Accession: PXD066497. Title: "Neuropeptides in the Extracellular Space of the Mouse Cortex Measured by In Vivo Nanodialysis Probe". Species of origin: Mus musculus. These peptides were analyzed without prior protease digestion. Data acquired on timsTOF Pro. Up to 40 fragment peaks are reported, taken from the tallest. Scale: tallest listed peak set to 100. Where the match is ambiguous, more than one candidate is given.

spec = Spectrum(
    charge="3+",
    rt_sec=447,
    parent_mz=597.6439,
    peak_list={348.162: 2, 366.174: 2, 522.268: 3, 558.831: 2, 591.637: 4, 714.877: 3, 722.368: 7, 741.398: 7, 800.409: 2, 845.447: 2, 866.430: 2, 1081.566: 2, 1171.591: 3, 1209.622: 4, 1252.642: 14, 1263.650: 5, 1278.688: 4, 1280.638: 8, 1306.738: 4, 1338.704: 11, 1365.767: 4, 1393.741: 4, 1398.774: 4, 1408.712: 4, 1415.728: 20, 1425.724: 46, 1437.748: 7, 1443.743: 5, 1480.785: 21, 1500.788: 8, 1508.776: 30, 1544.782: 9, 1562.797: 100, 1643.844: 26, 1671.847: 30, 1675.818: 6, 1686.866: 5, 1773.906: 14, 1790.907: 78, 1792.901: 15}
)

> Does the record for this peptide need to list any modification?
None to report.

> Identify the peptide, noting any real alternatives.
DIHSTRSKERLNAYT
ID confidence: 99%
Alternative assignments: n/a

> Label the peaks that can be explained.
* 348.162 = b3-H2O
* 366.174 = b3
* 591.637 = prec-H2O+++
* 866.430 = y7
* 1081.566 = y9
* 1338.704 = y11
* 1408.712 = y12-NH3
* 1425.724 = y12
* 1437.748 = b12
* 1480.785 = a13
* 1508.776 = b13
* 1544.782 = y13-H2O
* 1562.797 = y13
* 1643.844 = a14
* 1671.847 = b14
* 1790.907 = prec

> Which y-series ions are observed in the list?
y7, y9, y11, y12 and y13.

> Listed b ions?
b3, b12, b13 and b14.

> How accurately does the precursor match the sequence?
The error is +1.5 ppm relative to the theoretical m/z of 597.6430.